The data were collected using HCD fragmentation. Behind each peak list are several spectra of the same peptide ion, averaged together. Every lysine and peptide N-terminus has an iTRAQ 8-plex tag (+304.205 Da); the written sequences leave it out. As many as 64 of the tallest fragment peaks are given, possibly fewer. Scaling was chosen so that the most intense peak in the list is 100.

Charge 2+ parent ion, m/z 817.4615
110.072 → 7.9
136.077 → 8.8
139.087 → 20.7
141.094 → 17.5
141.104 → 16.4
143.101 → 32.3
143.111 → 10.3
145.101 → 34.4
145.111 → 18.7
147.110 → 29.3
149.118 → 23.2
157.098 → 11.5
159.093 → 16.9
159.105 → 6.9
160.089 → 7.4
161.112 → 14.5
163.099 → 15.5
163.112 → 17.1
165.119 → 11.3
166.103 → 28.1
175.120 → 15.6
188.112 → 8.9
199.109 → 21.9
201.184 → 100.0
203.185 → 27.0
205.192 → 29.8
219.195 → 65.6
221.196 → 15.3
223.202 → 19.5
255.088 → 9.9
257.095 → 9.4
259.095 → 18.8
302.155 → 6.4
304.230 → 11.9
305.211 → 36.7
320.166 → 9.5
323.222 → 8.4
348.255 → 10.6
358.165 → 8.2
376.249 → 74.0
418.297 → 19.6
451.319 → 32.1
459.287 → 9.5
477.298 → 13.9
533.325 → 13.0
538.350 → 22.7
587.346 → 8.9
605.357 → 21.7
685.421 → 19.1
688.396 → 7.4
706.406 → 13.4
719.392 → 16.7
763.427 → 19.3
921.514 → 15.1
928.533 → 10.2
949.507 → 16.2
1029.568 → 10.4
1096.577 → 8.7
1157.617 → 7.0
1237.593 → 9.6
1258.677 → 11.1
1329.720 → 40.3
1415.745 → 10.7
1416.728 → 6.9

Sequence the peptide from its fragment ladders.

A precursor at m/z 817.4615 with charge 2+ means a neutral mass of 1632.908 Da.

y series, reading in from the C-terminus, initial value water plus a proton (19.018):
y1 451.319: +432.301 = K(+304.21)
y2 538.350: +87.031 = S
y3 685.421: +147.071 = F
y ion 1029.568: +344.147 = an open gap
y ion 1258.677: +229.109 = a gap that may be Q + T (this step gives no order)
Remainder from the last y ion to MH+: 375.24 = A with the terminal +304.21

From a start of one proton (1.007), the b ions read from the N-terminal end:
b1 376.249: +375.242 = A with the terminal +304.21
b2 477.298: +101.049 = T
b3 605.357: +128.059 = Q
b4 706.406: +101.049 = T
b5 763.427: +57.021 = G
b6 949.507: +186.080 = W
b7 1096.577: +147.070 = F
Beyond the last b ion, up to the whole peptide (MH+, less water): 519.33 = a gap that may be K(+304.21) + S (this step gives no order)

Sequence matched: ATQTGWFSK (theoretical mass 1632.909 Da).

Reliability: confident
Fragment matches: [(159.093, "imm(W)"), (305.211, "intact tag"), (348.255, "a1"), (376.249, "b1"), (451.319, "y1"), (459.287, "b2-18"), (477.298, "b2"), (538.350, "y2"), (587.346, "b3-18"), (605.357, "b3"), (685.421, "y3"), (688.396, "b4-18"), (706.406, "b4"), (763.427, "b5"), (921.514, "a6"), (949.507, "b6"), (1029.568, "y6"), (1096.577, "b7"), (1258.677, "y8")]